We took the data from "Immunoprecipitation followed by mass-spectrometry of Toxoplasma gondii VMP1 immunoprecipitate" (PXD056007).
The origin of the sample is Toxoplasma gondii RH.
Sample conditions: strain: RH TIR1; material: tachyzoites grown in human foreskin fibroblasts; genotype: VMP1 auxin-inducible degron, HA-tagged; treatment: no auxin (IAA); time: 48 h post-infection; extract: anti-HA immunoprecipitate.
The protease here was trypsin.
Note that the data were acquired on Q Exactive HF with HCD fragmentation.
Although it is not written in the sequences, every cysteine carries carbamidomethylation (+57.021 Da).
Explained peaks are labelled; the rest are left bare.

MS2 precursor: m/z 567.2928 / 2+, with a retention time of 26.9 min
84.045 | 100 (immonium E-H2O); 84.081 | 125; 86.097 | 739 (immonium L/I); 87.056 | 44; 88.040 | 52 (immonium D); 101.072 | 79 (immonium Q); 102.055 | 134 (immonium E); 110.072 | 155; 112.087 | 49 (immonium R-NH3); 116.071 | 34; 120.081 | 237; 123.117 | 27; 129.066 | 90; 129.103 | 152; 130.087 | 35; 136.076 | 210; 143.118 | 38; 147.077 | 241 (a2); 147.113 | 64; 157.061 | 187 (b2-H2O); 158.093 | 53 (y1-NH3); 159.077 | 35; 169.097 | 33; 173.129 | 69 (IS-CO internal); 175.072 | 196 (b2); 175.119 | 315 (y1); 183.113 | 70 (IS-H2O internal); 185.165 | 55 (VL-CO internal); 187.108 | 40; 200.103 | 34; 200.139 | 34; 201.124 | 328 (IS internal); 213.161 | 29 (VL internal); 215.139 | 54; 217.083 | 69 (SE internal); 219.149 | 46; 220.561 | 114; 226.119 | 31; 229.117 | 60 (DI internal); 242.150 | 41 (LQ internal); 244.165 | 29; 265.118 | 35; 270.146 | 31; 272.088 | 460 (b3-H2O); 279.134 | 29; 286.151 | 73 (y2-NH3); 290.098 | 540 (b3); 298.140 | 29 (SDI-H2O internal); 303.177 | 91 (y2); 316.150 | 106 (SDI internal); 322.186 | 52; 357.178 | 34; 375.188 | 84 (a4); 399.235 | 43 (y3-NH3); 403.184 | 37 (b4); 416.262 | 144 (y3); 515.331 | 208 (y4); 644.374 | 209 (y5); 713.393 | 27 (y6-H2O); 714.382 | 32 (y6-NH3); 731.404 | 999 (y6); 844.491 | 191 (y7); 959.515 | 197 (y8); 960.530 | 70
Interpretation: SSDISEVLQR - high
Modified residues: none
Monoisotopic mass: 1132.5724 Da
Precursor mass error: -1.2 ppm
Matched intensity: 77%
Backbone bonds with an ion: 8 of 9
Protein match: Alveolin domain containing intermediate filament IMC14 (BN1205_073840, V4YVB5)
Protein's organism: Toxoplasma gondii
Observed mass: 1132.571 Da